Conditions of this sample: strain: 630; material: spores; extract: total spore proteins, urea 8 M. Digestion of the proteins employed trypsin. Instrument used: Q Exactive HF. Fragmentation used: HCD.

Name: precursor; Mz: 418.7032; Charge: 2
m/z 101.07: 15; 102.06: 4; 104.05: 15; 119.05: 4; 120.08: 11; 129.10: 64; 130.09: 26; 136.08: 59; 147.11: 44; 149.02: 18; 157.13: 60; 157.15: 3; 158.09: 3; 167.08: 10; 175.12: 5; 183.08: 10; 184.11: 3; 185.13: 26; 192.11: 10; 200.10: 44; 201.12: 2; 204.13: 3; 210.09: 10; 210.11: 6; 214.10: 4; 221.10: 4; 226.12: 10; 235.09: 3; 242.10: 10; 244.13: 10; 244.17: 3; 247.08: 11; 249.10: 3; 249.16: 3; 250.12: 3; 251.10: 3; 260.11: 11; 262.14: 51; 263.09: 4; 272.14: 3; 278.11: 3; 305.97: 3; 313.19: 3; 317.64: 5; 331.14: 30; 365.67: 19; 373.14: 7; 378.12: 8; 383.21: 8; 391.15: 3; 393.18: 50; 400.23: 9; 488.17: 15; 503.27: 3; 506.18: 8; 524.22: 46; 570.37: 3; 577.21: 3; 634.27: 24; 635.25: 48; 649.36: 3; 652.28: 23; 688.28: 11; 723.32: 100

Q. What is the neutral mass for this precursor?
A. Result 835.392 Da; calc: (m/z − 1.00728) × 2.

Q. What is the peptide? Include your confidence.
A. IAQMMDK
ID confidence: secure

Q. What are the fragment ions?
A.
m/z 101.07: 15 imm(Q); 102.06: 4 n/a; 104.05: 15 imm(M); 119.05: 4 n/a; 120.08: 11 n/a; 129.10: 64 y1-H2O; 130.09: 26 y1-NH3; 136.08: 59 n/a; 147.11: 44 y1; 149.02: 18 n/a; 157.13: 60 a2; 157.15: 3 n/a; 158.09: 3 n/a; 167.08: 10 n/a; 175.12: 5 n/a; 183.08: 10 n/a; 184.11: 3 n/a; 185.13: 26 b2; 192.11: 10 n/a; 200.10: 44 int(AQ); 201.12: 2 n/a; 204.13: 3 n/a; 210.09: 10 n/a; 210.11: 6 n/a; 214.10: 4 n/a; 221.10: 4 n/a; 226.12: 10 n/a; 235.09: 3 int(MM-CO); 242.10: 10 n/a; 244.13: 10 y2-H2O; 244.17: 3 n/a; 247.08: 11 int(MD); 249.10: 3 n/a; 249.16: 3 n/a; 250.12: 3 n/a; 251.10: 3 n/a; 260.11: 11 int(QM); 262.14: 51 y2; 263.09: 4 int(MM); 272.14: 3 n/a; 278.11: 3 n/a; 305.97: 3 n/a; 313.19: 3 b3; 317.64: 5 y5-H2O++; 331.14: 30 int(AQM); 365.67: 19 n/a; 373.14: 7 n/a; 378.12: 8 int(MMD); 383.21: 8 n/a; 391.15: 3 int(QMM); 393.18: 50 y3; 400.23: 9 n/a; 488.17: 15 n/a; 503.27: 3 n/a; 506.18: 8 n/a; 524.22: 46 y4; 570.37: 3 n/a; 577.21: 3 n/a; 634.27: 24 y5-H2O; 635.25: 48 y5-NH3; 649.36: 3 n/a; 652.28: 23 y5; 688.28: 11 n/a; 723.32: 100 y6

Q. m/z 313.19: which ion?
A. The peak at m/z 313.19 is the ion b3, which here means the first 3 residues (IAQ), charge 1+.

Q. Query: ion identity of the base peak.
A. Peak at m/z 723.32, assigned y6: the last 6 residues (AQMMDK), charge 1+.